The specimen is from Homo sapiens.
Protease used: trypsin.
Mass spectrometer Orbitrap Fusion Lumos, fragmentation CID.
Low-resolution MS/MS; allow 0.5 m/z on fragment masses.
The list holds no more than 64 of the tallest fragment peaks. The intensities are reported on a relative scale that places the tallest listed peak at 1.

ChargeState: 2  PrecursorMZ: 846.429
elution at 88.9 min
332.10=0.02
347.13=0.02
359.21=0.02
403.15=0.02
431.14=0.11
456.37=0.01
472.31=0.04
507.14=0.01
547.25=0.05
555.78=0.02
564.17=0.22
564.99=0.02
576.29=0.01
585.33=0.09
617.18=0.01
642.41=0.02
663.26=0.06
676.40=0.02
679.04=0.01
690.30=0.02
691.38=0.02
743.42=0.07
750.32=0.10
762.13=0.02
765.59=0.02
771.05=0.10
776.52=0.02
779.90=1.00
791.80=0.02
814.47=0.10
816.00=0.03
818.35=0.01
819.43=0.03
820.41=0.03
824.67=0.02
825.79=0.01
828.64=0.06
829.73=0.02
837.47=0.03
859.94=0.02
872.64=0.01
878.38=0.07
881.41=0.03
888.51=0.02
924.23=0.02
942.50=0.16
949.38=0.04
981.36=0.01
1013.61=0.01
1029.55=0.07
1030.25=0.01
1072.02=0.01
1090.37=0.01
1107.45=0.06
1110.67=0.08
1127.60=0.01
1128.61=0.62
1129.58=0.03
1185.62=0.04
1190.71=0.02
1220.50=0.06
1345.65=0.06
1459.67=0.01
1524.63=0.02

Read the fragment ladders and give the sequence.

Precursor m/z 846.429 at 2+ works out to 1690.843 Da neutral mass.

Start at 19.018 (water plus a proton) and follow the y series from the C-terminus:
y 347.13: +328.11 = residues not identified by this step
y 507.14: +160.01 = C(+57.02)
y 564.17: +57.03 = G
y 663.26: +99.09 = V
y 750.32: +87.06 = S
y 878.38: +128.06 = Q
y 949.38: +71.00 = A
y 1107.45: +158.07 = a gap consistent with A + S, or G + T
y 1220.50: +113.05 = L/I
MH+ exceeds the last y ion by 471.35, corresponding to a gap consistent with E + L/I, or N + Q, after taking off the terminal +229.16

Starting from a proton (1.007), the b series reads from the N-terminus:
b1 359.21: +358.20 = E with the terminal +229.16
b2 472.31: +113.10 = L/I
b3 585.33: +113.02 = L/I
b4 642.41: +57.08 = G
b5 743.42: +101.01 = T
b6 814.47: +71.05 = A
b7 942.50: +128.03 = Q
b8 1029.55: +87.05 = S
b9 1128.61: +99.06 = V
b10 1185.62: +57.01 = G
b11 1345.65: +160.03 = C(+57.02)
b12 1459.67: +114.02 = N
The whole peptide (MH+ - H2O) lies 214.17 above the last b ion, matching a gap consistent with D + V, or L/I + T

Partial sequence: [TMT6plex]-ELLGTAQSVGC[Carbamidomethyl]N[214.17 Da]. I and L are not distinguished.

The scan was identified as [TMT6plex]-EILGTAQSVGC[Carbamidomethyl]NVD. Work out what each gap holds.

214.17: VD, 214.095 by calculation
Whole peptide: calculated 1690.840 Da, measured 1690.843.

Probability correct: 99%
Marked peaks: 347.13: y3 +NVD | 507.14: y4 +C[Carbamidomethyl] | 564.17: y5 +G | 663.26: y6 +V | 750.32: y7 +S | 878.38: y8 +Q | 949.38: y9 +A | 1107.45: y11 +GT | 1220.50: y12 +L | 359.21: b1 +[TMT6plex]-E | 472.31: b2 +I | 585.33: b3 +L | 642.41: b4 +G | 743.42: b5 +T | 814.47: b6 +A | 942.50: b7 +Q | 1029.55: b8 +S | 1128.61: b9 +V | 1185.62: b10 +G | 1345.65: b11 +C[Carbamidomethyl] | 1459.67: b12 +N | 547.25: y5-NH3 | 1110.67: b9-H2O | 837.47: parent-H2O^2 | 564.99: y5 M+1 | 1129.58: b9 M+1